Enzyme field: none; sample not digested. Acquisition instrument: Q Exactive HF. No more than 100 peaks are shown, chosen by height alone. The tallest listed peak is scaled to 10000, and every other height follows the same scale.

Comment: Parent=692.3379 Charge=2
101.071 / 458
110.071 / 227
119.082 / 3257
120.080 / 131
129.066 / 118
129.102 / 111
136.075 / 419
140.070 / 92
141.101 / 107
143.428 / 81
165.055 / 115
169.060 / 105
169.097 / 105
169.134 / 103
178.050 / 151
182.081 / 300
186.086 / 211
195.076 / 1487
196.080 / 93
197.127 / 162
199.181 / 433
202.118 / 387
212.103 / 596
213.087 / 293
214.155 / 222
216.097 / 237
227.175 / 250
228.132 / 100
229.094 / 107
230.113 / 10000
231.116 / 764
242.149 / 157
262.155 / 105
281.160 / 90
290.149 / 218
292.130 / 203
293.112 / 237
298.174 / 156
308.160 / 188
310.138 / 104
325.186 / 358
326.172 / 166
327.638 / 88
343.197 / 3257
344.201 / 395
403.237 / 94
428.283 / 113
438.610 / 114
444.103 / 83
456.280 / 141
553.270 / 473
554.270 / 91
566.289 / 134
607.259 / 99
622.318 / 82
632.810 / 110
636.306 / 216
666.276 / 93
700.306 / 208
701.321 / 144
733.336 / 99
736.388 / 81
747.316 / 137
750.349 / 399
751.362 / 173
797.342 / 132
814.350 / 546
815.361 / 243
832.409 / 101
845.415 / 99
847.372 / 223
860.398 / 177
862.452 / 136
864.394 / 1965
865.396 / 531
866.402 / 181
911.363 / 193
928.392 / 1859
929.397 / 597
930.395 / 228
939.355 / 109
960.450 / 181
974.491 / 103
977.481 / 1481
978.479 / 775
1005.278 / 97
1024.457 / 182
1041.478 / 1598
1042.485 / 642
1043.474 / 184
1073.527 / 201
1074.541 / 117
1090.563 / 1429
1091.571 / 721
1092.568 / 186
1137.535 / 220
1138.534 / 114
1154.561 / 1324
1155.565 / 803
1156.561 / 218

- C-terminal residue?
  It is tyrosine (Y).

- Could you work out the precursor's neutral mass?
  The value is 1382.661 Da, the product of (m/z − 1.00728) and 2.

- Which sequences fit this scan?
  TQLLNNM(+15.99)RSQY
Conf.: 99%

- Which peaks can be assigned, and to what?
  101.07,immonium Q
136.08,immonium Y
182.08,y1+
199.18,internal LL-CO
202.12,a2+
212.10,b2-H2O+
213.09,b2-NH3+
214.16,internal QL-CO
216.10,internal SQ
227.18,internal LL
228.13,internal LN
229.09,internal NN
230.11,b2+
231.12,b2+ M+1
242.15,internal QL
292.13,y2-H2O+
293.11,y2-NH3+
310.14,y2+
325.19,b3-H2O+
326.17,b3-NH3+
343.20,b3+
344.20,b3+ M+1
428.28,a4+
456.28,b4+
553.27,y4+
554.27,y4+ M+1
632.81,y10-H2O++
636.31,y5-CH4SO+
700.31,y5+
750.35,y6-CH4SO+
814.35,y6+
864.39,y7-CH4SO+
865.40,y7-CH4SO+ M+1
866.40,y7-CH4SO+ M+2
911.36,y7-NH3+
928.39,y7+
929.40,y7+ M+1
930.40,y7+ M+2
977.48,y8-CH4SO+
978.48,y8-CH4SO+ M+1
1024.46,y8-NH3+
1041.48,y8+
1042.49,y8+ M+1
1090.56,y9-CH4SO+
1091.57,y9-CH4SO+ M+1
1092.57,y9-CH4SO+ M+2
1137.54,y9-NH3+
1138.53,y9-NH3+ M+1
1154.56,y9+
1155.57,y9+ M+1
1156.56,y9+ M+2